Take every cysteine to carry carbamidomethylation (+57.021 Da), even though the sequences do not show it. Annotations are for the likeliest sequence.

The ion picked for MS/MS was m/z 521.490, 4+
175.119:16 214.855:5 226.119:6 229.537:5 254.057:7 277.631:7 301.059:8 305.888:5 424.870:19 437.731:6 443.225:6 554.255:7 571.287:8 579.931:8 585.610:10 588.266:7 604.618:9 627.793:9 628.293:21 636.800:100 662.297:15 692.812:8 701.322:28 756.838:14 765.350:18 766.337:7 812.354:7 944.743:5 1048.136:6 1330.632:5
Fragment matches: 175.119 -> y1 +R; 437.731 -> y6 2+; 588.266 -> y9 2+ +GED; 636.800 -> y10 2+ +P; 424.870 -> y10 3+; 701.322 -> y11 2+ +E; 765.350 -> y12 2+ +Q; 585.610 -> y14 3+ +PQ; 604.618 -> y15 3+ +G; 554.255 -> b6; 812.354 -> b15 2+; 627.793 -> y10-H2O 2+; 628.293 -> y10-NH3 2+; 692.812 -> y11-NH3 2+; 756.838 -> y12-NH3 2+; 226.119 -> int. PQ
Potential peptides:
- VGDGPQQEPGEDEERRER - near certain
Elemental formula: C82H131N29O35; Calculated monoisotopic mass: 2081.9362 Da; Species: Homo sapiens; Observed mass: 2081.931 Da; Order not shown by the fragments: V1-D3, P5-Q6, G10-D12, E13-R15, R16-E17

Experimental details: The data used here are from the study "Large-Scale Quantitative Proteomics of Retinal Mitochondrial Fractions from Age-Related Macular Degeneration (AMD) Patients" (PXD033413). The biological source of the sample is Homo sapiens. Sample details: material: retinal pigment epithelium, organelle-enriched fraction; clinical group: no AMD (Minnesota Grading System stage 1). The proteins were cleaved with trypsin. MS used: Orbitrap Fusion Lumos.